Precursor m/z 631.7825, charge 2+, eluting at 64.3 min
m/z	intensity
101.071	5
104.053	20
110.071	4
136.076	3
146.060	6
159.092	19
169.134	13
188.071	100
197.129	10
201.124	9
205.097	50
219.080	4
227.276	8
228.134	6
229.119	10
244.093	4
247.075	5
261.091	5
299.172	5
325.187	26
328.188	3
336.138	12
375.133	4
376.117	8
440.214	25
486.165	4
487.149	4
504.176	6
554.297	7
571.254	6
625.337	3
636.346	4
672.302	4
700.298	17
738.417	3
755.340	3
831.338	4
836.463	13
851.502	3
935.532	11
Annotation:
ion	m/z
y1 +W	205.097
y2 +M	336.138
b3 +AGV	228.134
b4 +P	325.187
a2	101.071
int. QDM	375.133
int. DME	376.117
int. PVQD	440.214
int. QDME	504.176
int. PVQDM	571.254
int. PVQDME	700.298
imm M	104.053
imm W	159.092
Candidate: AGVPVQDMEMW
ID confidence: fair
Observed mass: 1261.550 Da

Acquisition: The sample was digested using trypsin. The fragmentation method was HCD.